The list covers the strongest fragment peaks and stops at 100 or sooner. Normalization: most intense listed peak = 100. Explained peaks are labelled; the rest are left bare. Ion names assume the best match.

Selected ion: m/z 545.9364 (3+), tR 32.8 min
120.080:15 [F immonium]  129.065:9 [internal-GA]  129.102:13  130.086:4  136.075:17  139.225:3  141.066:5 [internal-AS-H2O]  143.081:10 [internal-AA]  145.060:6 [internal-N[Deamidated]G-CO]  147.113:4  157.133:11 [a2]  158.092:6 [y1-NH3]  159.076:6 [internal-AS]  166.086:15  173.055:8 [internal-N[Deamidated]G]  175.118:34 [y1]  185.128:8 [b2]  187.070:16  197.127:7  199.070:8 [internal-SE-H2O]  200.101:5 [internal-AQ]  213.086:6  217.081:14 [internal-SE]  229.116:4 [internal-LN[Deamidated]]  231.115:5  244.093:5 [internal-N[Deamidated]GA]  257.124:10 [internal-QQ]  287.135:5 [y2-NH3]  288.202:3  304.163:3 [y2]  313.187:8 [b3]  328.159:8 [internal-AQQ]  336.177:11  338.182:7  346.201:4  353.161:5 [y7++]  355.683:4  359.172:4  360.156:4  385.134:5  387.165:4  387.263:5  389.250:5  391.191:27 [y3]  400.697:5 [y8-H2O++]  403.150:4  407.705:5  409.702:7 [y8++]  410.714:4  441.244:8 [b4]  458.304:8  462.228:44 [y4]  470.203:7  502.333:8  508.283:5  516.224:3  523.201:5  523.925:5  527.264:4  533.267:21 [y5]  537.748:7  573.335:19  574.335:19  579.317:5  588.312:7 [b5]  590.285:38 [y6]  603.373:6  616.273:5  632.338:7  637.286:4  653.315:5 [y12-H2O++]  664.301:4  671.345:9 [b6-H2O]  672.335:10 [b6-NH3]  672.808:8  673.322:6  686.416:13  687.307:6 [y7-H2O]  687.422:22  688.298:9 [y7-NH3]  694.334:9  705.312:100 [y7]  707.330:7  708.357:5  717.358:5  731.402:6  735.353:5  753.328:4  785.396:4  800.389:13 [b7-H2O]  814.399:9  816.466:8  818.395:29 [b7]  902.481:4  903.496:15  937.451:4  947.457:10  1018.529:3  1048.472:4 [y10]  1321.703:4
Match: LAQQFTELN[Deamidated]GAASER (confidence 99%)
Modifications: deamidation on N9
Formula: C69H110N20O26
Theoretical neutral mass: 1634.7900 Da
Precursor error: -1.6 ppm
Source protein: Coatomer subunit beta (copb-1, Q9TYL9)
Residues the ladder does not order: L1-A2, T6-E7

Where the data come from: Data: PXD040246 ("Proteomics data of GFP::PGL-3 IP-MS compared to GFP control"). The specimen is from Caenorhabditis elegans. Recorded for this sample: material: embryos; treatment: heat stress (26 °C); extract: GFP-Trap immunoprecipitation. Proteins were digested with trypsin. Instrument: Orbitrap Exploris 480; fragmentation: HCD.